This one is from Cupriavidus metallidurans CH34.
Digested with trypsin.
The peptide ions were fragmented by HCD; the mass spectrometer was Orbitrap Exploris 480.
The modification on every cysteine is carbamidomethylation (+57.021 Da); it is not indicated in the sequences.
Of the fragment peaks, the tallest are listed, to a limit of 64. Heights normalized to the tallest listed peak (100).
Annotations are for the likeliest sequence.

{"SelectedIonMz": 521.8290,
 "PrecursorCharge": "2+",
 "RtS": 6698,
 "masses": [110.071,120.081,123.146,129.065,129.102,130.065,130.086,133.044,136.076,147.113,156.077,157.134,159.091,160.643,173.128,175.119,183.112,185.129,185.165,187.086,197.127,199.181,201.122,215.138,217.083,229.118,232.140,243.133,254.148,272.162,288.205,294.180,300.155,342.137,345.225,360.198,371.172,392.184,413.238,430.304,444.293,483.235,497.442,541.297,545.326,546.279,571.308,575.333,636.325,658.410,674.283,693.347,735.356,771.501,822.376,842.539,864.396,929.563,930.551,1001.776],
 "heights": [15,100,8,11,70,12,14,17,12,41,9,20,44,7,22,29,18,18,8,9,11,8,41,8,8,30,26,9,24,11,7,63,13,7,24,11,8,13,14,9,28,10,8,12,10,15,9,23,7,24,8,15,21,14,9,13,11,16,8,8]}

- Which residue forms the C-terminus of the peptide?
  Lysine, K.

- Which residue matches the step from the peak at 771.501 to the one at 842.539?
  gap=71.038; residue=alanine (A); residue mass=71.037

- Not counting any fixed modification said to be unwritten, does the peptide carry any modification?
  No reportable modification.

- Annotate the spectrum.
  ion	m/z
y1-H2O+	129.102
y1-NH3+	130.086
y1+	147.113
a2+	173.128
b2-H2O+	183.112
b2+	201.122
b3-H2O+	254.148
b3+	272.162
int(LDA)	300.155
int(ALLD)	413.238
y4+	430.304
y5+	545.326
y6+	658.410
y7+	771.501
y8+	842.539
y9+	929.563

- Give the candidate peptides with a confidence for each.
  LSALLDALVK
ID confidence: high
Could also be: -

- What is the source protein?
  Large ribosomal subunit protein uL1 (rplA, Q1LI17), residues 189 to 198.

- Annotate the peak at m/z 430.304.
  The signal at m/z 430.304 is annotated y4+: the last 4 residues (ALVK), charge 1+.

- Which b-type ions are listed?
  b2 and b3.